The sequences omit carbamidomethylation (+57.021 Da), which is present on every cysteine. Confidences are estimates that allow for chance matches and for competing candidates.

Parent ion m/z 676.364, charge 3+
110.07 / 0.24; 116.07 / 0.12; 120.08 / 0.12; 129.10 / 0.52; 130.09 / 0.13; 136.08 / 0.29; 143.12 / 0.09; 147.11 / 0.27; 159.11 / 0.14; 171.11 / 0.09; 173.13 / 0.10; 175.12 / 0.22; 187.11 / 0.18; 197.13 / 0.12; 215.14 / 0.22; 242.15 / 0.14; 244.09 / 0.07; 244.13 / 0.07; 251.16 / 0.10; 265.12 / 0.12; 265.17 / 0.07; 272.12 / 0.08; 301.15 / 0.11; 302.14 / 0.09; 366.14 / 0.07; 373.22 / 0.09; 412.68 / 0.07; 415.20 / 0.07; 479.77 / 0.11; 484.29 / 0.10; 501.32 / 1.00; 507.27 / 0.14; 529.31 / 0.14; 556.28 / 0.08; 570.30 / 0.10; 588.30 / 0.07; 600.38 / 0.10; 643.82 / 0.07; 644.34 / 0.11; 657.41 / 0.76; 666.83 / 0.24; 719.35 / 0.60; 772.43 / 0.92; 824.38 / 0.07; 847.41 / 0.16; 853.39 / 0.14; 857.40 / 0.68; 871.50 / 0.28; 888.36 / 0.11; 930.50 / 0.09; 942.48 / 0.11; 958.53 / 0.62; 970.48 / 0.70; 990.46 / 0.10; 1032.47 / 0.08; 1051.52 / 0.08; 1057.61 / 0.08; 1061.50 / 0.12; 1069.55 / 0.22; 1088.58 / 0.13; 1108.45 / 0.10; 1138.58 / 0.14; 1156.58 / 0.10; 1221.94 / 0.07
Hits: {"AGLQDKDEIVSVDGVPTRK": "99%"}
Chemical formula: C86H147N25O31 | Calculated monoisotopic mass: 2026.0695 Da | Explained intensity: 63% | Cleavages seen: 10 of 18 | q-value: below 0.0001 | Organism: Prevotella intermedia
Fragment matches:
- 501.32: y4
- 772.43: y7
- 657.41: y6
- 970.48: b9
- 857.40: b8
- 958.53: y9
- 129.10: y1-H2O
- 871.50: y8
- 147.11: y1
- 1069.55: b10
- 187.11: int. VS
- 1138.58: b11-H2O
- 242.15: b3
- 159.11: int. VS-CO
- 529.31: y10^2+
- 130.09: y1-NH3
- 197.13: int. VP
- 479.77: y9^2+
- 600.38: y5
- 251.16: y4^2+
- 484.29: y4-NH3
- 1156.58: b11
- 143.12: int. GL-CO
- 302.14: int. SVD
- 171.11: int. GL
- 1057.61: y10
- 272.12: int. VDG
- 244.13: int. DK
- 244.09: int. QD

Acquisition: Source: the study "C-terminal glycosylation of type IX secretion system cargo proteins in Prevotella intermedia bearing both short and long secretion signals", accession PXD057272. Species sampled: Prevotella intermedia ATCC 25611 = DSM 20706. Peptides were generated by digestion with trypsin. Source instrument: Orbitrap Fusion Lumos.